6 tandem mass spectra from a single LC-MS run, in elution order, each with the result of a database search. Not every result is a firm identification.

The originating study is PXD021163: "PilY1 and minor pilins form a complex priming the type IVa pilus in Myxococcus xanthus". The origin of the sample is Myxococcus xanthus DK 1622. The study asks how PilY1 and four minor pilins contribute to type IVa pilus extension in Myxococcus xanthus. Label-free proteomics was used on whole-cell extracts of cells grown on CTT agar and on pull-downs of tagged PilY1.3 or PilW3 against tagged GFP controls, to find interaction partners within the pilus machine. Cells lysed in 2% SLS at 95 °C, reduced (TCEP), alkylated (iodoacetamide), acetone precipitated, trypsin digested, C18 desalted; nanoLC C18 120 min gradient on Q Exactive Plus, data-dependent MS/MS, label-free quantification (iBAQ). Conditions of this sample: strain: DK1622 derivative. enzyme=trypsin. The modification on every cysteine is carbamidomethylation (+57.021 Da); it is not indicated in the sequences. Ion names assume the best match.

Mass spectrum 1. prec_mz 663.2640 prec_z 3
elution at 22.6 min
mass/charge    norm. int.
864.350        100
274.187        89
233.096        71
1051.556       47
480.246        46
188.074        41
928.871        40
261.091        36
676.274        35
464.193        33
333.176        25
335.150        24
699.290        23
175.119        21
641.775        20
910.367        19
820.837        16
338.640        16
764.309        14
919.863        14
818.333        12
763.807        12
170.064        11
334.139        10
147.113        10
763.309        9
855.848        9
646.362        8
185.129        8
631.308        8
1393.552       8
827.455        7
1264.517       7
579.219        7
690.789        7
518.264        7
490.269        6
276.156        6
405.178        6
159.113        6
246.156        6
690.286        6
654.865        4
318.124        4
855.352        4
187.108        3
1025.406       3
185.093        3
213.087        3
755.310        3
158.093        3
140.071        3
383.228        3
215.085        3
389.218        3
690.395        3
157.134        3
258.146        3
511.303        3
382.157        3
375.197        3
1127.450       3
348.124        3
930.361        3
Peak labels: nothing assigned
Best hit: no peptide assigned

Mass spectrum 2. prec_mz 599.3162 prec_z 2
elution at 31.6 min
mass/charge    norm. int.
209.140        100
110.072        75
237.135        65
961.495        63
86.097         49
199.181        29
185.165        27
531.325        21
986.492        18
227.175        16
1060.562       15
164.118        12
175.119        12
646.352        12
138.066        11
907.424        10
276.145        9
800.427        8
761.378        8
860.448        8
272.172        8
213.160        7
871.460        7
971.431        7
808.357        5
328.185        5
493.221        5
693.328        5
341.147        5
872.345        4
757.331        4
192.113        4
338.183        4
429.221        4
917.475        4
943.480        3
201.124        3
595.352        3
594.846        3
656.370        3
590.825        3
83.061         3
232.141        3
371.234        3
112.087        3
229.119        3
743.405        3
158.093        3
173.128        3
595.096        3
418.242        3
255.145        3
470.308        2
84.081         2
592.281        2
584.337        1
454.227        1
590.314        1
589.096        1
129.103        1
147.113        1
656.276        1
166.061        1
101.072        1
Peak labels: nothing assigned
Best hit: unassigned

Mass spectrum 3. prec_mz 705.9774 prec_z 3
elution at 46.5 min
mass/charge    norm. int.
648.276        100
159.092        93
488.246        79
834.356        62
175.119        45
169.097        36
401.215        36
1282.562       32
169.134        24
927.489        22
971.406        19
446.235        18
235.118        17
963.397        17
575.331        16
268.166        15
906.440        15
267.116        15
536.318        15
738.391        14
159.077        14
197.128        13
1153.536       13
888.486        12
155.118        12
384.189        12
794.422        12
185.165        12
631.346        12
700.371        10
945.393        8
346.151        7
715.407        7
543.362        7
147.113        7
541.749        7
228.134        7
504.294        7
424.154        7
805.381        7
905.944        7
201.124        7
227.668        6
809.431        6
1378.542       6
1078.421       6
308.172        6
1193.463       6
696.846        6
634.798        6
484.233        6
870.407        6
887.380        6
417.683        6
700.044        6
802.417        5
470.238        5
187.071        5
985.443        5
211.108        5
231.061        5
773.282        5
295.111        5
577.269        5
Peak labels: nothing assigned
Best hit: no peptide assigned

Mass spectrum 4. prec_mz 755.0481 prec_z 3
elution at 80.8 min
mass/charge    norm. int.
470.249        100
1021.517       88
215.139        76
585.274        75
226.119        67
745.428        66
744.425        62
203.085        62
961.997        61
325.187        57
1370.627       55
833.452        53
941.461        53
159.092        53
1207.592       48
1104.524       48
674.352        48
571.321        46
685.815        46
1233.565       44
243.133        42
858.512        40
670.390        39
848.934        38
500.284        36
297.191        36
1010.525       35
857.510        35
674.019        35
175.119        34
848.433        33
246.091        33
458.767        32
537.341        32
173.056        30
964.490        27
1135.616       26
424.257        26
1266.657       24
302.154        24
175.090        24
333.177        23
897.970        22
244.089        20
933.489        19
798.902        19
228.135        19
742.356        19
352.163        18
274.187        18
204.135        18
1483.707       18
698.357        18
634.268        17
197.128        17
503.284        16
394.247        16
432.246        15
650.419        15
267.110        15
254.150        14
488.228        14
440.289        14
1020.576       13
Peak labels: nothing assigned
Best hit: unidentified
Some peaks fit a peptide that may have been co-isolated: EIMNYIGALAVEGK [z=2] - y2 at 204.135 | b2 at 243.133 | y3 at 333.177 | y4 at 432.246 | y5 at 503.284 | y8 at 744.425 | y9 at 857.510 | y10 at 1020.576

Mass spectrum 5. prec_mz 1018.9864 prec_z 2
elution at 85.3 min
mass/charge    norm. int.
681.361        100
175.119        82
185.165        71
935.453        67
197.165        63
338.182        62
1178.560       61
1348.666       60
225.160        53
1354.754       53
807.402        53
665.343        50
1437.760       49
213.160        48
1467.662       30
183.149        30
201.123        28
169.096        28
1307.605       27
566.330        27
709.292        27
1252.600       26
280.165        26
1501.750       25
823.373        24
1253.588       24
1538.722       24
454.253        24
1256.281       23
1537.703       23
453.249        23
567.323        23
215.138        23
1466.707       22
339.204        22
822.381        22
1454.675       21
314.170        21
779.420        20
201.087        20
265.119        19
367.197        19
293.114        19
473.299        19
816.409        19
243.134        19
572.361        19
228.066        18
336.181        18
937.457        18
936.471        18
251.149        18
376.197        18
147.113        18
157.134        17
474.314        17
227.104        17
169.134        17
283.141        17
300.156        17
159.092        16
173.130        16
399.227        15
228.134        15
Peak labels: y1 +R at 175.119 | y2 +Y at 338.182 | y7 at 807.402 | y8 +Q at 935.453 | y10 +GW at 1178.560 | y12 +GL at 1348.666 | y17++ at 937.457 | b2 +YE at 293.114 | a2 at 265.119 | int GLG at 228.134 | int QGP at 283.141 | int APLG at 339.204 | immonium W at 159.092
Best hit: YEDAPLGLGWQGPSLDYR (0.90)
Theoretical neutral mass: 2035.9640 Da | Precursor mass error: -2.8 ppm | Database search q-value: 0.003

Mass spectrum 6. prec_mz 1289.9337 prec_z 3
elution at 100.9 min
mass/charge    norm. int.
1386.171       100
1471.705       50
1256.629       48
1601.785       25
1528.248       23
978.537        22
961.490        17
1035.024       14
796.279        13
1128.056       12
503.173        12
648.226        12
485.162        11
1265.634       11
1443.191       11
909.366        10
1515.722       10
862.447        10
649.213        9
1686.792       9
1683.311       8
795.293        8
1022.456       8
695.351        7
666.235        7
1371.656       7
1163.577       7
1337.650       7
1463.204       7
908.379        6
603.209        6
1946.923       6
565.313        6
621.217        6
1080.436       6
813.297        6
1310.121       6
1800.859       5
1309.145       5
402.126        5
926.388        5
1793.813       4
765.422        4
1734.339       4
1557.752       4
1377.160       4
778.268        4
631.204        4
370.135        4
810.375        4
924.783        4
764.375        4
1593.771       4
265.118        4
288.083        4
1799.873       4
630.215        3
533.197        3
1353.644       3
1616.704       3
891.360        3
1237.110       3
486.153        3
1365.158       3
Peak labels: nothing assigned
Best hit: unassigned